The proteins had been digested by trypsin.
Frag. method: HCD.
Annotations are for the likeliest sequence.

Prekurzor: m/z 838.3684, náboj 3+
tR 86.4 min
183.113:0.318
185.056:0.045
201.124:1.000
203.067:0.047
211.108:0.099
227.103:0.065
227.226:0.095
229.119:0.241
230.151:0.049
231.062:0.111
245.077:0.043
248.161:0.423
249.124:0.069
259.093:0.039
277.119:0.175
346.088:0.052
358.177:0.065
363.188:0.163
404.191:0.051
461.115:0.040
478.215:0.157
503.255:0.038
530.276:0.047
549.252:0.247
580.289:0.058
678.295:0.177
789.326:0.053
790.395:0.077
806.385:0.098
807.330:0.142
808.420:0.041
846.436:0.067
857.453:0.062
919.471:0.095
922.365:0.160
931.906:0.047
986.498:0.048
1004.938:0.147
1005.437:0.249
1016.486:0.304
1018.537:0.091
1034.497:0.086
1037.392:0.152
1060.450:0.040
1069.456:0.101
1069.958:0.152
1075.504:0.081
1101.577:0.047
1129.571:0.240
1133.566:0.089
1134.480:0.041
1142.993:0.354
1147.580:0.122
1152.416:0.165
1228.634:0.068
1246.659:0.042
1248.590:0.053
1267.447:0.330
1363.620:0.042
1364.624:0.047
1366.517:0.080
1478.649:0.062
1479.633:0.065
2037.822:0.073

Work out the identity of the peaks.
{"248.161": "y2", "363.188": "y3", "478.215": "y4", "549.252": "y5", "678.295": "y6", "807.330": "y7", "922.365": "y8", "1037.392": "y9", "1152.416": "y10", "1267.447": "y11", "1366.517": "y12", "1004.938": "y17^2", "1069.456": "y18^2", "1142.993": "y19^2", "229.119": "b2", "1034.497": "b8", "1147.580": "b9", "1246.659": "b10", "230.151": "y2-H2O", "789.326": "y7-H2O", "1060.450": "y18-H2O^2", "1134.480": "y19-NH3^2", "211.108": "b2-H2O", "358.177": "b3-H2O", "790.395": "b6-H2O", "1016.486": "b8-H2O", "1129.571": "b9-H2O", "1228.634": "b10-H2O", "201.124": "a2", "203.067": "internal DD-CO", "227.103": "internal PE", "231.062": "internal DD", "245.077": "internal DE", "249.124": "internal FE-CO", "259.093": "internal EE", "277.119": "internal FE", "346.088": "internal DDD", "461.115": "internal DDDD", "530.276": "internal EFRP", "580.289": "internal FEFR", "1005.437": "y17^2 iso1", "1069.958": "y18^2 iso1"}

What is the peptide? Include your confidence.
EVFEFRPELVDDDDEEADDTK
Est. probability: 99%
Could also be: nothing close

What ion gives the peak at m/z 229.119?
At m/z 229.119: b2, corresponding to the first 2 residues (EV), charge 1+.

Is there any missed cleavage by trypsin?
Zero missed sites.

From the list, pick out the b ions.
b2, b8, b9 and b10.